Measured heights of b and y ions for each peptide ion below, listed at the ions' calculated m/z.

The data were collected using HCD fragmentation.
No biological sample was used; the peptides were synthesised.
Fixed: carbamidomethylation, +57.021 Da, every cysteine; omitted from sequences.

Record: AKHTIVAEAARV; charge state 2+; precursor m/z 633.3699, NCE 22
533.804 / 1000 (y10++)
715.410 / 280 (y7)
929.541 / 189 (y9)
551.330 / 170 (b5)
828.494 / 148 (y8)
616.341 / 147 (y6)
200.139 / 125 (b2)
574.830 / 125 (b11++)
337.198 / 114 (b3)
650.398 / 79 (b6)
438.246 / 62 (b4)
721.436 / 38 (b7)
545.304 / 37 (y5)
345.224 / 35 (y3)
416.262 / 32 (y4)

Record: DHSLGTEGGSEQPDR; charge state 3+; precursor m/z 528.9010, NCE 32
387.199 / 1000 (y3)
515.257 / 426 (y4)
845.375 / 276 (y8)
644.300 / 245 (y5)
175.119 / 212 (y1)
253.093 / 199 (b2)
611.278 / 153 (b6)
731.332 / 142 (y6)
510.231 / 142 (b5)
788.353 / 131 (y7)
340.125 / 129 (b3)
854.364 / 128 (b9)
740.321 / 119 (b7)
194.103 / 93 (y3++)
453.209 / 89 (b4)
797.342 / 52 (b8)
290.146 / 50 (y2)
941.396 / 47 (b10)
399.175 / 34 (b8++)
1070.438 / 26 (b11)
366.170 / 25 (y6++)
370.664 / 22 (b7++)
974.417 / 22 (y9)
127.050 / 16 (b2++)
258.132 / 13 (y4++)
427.686 / 12 (b9++)
471.202 / 11 (b10++)
535.723 / 11 (b11++)
322.654 / 9 (y5++)
1198.497 / 5 (b12)
306.143 / 4 (b6++)

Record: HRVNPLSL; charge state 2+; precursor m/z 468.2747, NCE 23
402.727 / 1000 (b7++)
359.211 / 866 (b6++)
302.669 / 609 (b5++)
717.415 / 458 (b6)
219.134 / 361 (y2)
507.279 / 309 (b4)
132.102 / 217 (y1)
804.448 / 161 (b7)
429.271 / 128 (y4)
254.143 / 48 (b4++)
543.314 / 34 (y5)
294.167 / 33 (b2)
604.331 / 23 (b5)
798.483 / 17 (y7)
110.071 / 13 (immonium H)
332.218 / 8 (y3)

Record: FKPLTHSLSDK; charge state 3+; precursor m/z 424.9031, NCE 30
499.269 / 1000 (y9++)
787.394 / 379 (y7)
147.113 / 355 (y1)
549.288 / 189 (y5)
276.171 / 143 (b2)
394.201 / 135 (y7++)
686.347 / 117 (y6)
349.172 / 97 (y3)
900.479 / 95 (y8)
450.743 / 92 (y8++)
462.256 / 70 (y4)
262.140 / 63 (y2)
563.317 / 62 (y10++)
343.677 / 46 (y6++)
506.285 / 29 (b9++)

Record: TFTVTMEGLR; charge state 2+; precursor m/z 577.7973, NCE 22
906.471 / 1000 (y8)
706.355 / 535 (y6)
249.123 / 441 (b2)
805.424 / 300 (y7)
350.171 / 173 (b3)
605.308 / 155 (y5)
474.267 / 101 (y4)
453.739 / 87 (y8++)
449.239 / 75 (b4)
345.224 / 62 (y3)
175.119 / 52 (y1)
527.273 / 38 (y9++)
550.287 / 32 (b5)
288.203 / 10 (y2)
810.370 / 8 (b7)

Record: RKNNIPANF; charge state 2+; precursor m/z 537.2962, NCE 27
626.373 / 1000 (b5)
448.219 / 703 (y4)
794.463 / 398 (b7)
454.757 / 322 (b8++)
280.129 / 273 (y2)
397.735 / 148 (b7++)
166.086 / 107 (y1)
908.506 / 100 (b8)
513.289 / 64 (b4)
362.217 / 53 (b6++)
723.426 / 46 (b6)
313.690 / 37 (b5++)
351.166 / 24 (y3)
561.303 / 23 (y5)
285.203 / 20 (b2)
399.246 / 12 (b3)

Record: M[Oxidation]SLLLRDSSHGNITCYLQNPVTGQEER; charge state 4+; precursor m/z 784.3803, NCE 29
719.332 / 1000 (y6)
915.453 / 980 (y8)
932.938 / 641 (b16++)
458.230 / 560 (y8++)
851.406 / 547 (b15++)
989.968 / 488 (y17++)
989.480 / 412 (b17++)
1029.496 / 393 (y9)
618.284 / 389 (y5)
818.400 / 340 (y7)
1110.530 / 259 (b19++)
771.391 / 235 (b14++)
1053.509 / 203 (b18++)
740.689 / 145 (b19+++)
175.119 / 141 (y1)
1157.555 / 135 (y10)
720.867 / 127 (b13++)
304.162 / 123 (y2)
515.252 / 114 (y9++)
664.325 / 101 (b12++)
702.675 / 80 (b18+++)
901.439 / 67 (b24+++)
561.263 / 66 (y4)
514.596 / 59 (b14+++)
622.294 / 59 (b16+++)
735.011 / 49 (y19+++)
578.793 / 44 (b10++)
433.204 / 42 (y3)
579.281 / 41 (y10++)

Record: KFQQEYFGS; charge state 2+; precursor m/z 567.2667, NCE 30
824.394 / 1000 (b6)
163.071 / 780 (y2)
661.330 / 657 (b5)
971.462 / 481 (b7)
106.050 / 473 (y1)
310.140 / 304 (y3)
404.229 / 152 (b3)
331.169 / 129 (b5++)
1028.484 / 122 (b8)
532.288 / 120 (b4)
276.171 / 75 (b2)
473.203 / 45 (y4)
412.701 / 33 (b6++)
514.745 / 16 (b8++)
602.246 / 16 (y5)
730.304 / 12 (y6)
266.648 / 10 (b4++)

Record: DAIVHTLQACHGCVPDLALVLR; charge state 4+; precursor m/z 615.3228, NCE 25
887.904 / 1000 (b16++)
781.864 / 708 (b14++)
500.355 / 696 (y4)
387.271 / 480 (y3)
571.393 / 435 (y5)
944.446 / 371 (b17++)
979.964 / 314 (b18++)
732.330 / 199 (b13++)
448.782 / 153 (y8++)
288.203 / 148 (y2)
684.477 / 98 (y6)
250.681 / 94 (y4++)
799.504 / 71 (y7)
896.556 / 64 (y8)
758.073 / 57 (y20+++)
175.119 / 55 (y1)
286.200 / 50 (y5++)
187.071 / 39 (b2)
342.742 / 38 (y6++)
720.379 / 38 (y19+++)
488.555 / 31 (b13+++)
300.155 / 17 (b3)
653.645 / 14 (b18+++)
399.224 / 11 (b4)
637.330 / 9 (b6)

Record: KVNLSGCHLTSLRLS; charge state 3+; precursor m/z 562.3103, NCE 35
676.399 / 1000 (y6)
110.071 / 666 (immonium H)
789.483 / 492 (y7)
729.380 / 366 (y13++)
575.351 / 262 (y5)
615.817 / 258 (y11++)
448.724 / 252 (b8++)
759.382 / 238 (b7)
778.914 / 211 (y14++)
106.050 / 197 (y1)
463.775 / 179 (y8++)
926.542 / 162 (y8)
672.359 / 155 (y12++)
896.441 / 137 (b8)
1230.626 / 121 (y11)
572.301 / 96 (y10++)
228.171 / 91 (b2)
1143.594 / 87 (y10)
375.235 / 64 (y3)
543.790 / 55 (y9++)
219.134 / 42 (y2)
488.319 / 41 (y4)
1086.572 / 38 (y9)

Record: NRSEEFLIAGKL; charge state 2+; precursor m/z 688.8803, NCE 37
876.421 / 1000 (b7)
763.337 / 629 (b6)
989.505 / 429 (b8)
616.269 / 324 (b5)
1060.542 / 314 (b9)
1117.564 / 291 (b10)
260.197 / 231 (y2)
317.218 / 197 (y3)
388.255 / 177 (y4)
487.226 / 81 (b4)
271.151 / 44 (b2)
438.714 / 41 (b7++)
501.340 / 37 (y5)
382.172 / 30 (b6++)
1245.659 / 19 (b11)
132.102 / 16 (y1)
358.183 / 14 (b3)
495.256 / 11 (b8++)
614.424 / 8 (y6)
623.333 / 7 (b11++)
761.492 / 6 (y7)
1106.609 / 5 (y10)

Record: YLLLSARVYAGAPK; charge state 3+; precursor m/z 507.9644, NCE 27
623.369 / 1000 (y12++)
566.827 / 243 (y11++)
277.155 / 199 (b2)
679.911 / 192 (y13++)
510.285 / 144 (y10++)
244.166 / 136 (y2)
390.239 / 37 (b3)
705.393 / 18 (y7)
147.113 / 17 (y1)
1019.563 / 10 (y10)
443.261 / 9 (y5)
372.224 / 9 (y4)
606.325 / 8 (y6)
466.769 / 8 (y9++)
315.203 / 8 (y3)
431.251 / 8 (y8++)